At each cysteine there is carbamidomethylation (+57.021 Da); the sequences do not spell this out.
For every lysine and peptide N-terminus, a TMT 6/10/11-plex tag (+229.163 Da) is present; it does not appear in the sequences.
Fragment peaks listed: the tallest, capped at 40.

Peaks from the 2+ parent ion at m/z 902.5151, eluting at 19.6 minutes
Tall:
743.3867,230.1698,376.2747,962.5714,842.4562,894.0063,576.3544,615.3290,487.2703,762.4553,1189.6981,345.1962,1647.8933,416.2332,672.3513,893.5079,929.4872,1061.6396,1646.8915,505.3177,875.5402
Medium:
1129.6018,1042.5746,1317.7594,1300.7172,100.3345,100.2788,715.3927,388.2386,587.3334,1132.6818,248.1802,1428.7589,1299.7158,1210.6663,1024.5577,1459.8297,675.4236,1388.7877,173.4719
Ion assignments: y1 +K = 376.2747; y2 +E = 505.3177; y3 +A = 576.3544; y4 +V = 675.4236; y5 +S = 762.4553; y6 +L = 875.5402; y7 +S = 962.5714; y8 +V = 1061.6396; y9 +A = 1132.6818; y10 +G = 1189.6981; y11 +Q = 1317.7594; y12 +A = 1388.7877; y13 +A = 1459.8297; b1 +D = 345.1962; b2 +A = 416.2332; b3 +A = 487.2703; b4 +Q = 615.3290; b5 +G = 672.3513; b6 +A = 743.3867; b7 +V = 842.4562; b8 +S = 929.4872; b9 +L = 1042.5746; b10 +S = 1129.6018; b12 +VA = 1299.7158; b13 +E = 1428.7589; b9-H2O = 1024.5577; b11-H2O = 1210.6663; a2 = 388.2386; a4 = 587.3334; a6 = 715.3927; p-H2O 2+ = 893.5079; p-NH3 2+ = 894.0063; tag ion = 230.1698; b12 iso1 = 1300.7172
Best match: DAAQGAVSLSVAEK
ID confidence: confident
Mods: only the fixed ones
Monoisotopic mass: 1803.0144 Da
Explained intensity: 89%
Protein's organism: Chaetomium thermophilum
Neutral mass: 1803.016 Da
Residues whose order the peaks leave open: none

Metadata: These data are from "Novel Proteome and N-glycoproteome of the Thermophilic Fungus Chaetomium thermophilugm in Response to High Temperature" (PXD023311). The specimen is from Thermochaetoides thermophila. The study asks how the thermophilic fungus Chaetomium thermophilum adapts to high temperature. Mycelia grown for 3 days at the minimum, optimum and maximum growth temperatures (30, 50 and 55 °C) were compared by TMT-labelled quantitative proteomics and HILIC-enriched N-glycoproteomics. Peptides were produced with trypsin as the protease. Instrument and fragmentation method: Q Exactive Plus, HCD.